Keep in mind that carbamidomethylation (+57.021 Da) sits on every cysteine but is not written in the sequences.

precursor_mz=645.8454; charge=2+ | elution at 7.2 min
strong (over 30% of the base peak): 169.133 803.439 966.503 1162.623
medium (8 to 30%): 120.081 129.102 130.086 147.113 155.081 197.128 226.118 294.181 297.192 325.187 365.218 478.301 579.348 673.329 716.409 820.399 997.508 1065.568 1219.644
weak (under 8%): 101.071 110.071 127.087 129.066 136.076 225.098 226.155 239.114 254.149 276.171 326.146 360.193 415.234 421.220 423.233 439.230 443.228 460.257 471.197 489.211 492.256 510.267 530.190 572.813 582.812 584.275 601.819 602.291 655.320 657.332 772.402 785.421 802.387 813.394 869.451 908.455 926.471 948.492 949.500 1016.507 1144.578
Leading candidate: AGPVYSHTLAFK, confident
Mods: none
Calculated monoisotopic mass: 1289.6768 Da
Precursor error: -0.4 ppm
Intensity explained: 85%
Cleavages seen: 11 of 11
Interpreted peaks:
* 101.071 = a2
* 110.071 = imm(H)
* 120.081 = imm(F)
* 127.087 = internal-GP-CO
* 129.066 = b2
* 129.102 = y1-H2O
* 130.086 = y1-NH3
* 136.076 = imm(Y)
* 147.113 = y1
* 155.081 = internal-GP
* 169.133 = internal-PV-CO
* 197.128 = internal-PV
* 225.098 = internal-SH
* 226.118 = b3
* 239.114 = internal-HT
* 254.149 = internal-GPV
* 276.171 = y2-H2O
* 294.181 = y2
* 297.192 = a4
* 325.187 = b4
* 326.146 = internal-SHT
* 360.193 = internal-PVY
* 365.218 = y3
* 423.233 = internal-HTLA
* 439.230 = internal-SHTL
* 478.301 = y4
* 489.211 = internal-YSHT
* 572.813 = y10-H2O²⁺
* 579.348 = y5
* 601.819 = y11-NH3²⁺
* 716.409 = y6
* 803.439 = y7
* 813.394 = b8
* 908.455 = b9-H2O
* 926.471 = b9
* 948.492 = y8-H2O
* 949.500 = y8-H2O 13C
* 966.503 = y8
* 997.508 = b10
* 1065.568 = y9
* 1144.578 = b11
* 1162.623 = y10
* 1219.644 = y11

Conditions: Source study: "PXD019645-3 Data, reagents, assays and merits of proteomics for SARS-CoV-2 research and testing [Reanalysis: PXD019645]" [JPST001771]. Conditions of this sample: material: cells. Proteins were proteolysed with trypsin. These spectra were measured on Orbitrap Fusion Lumos.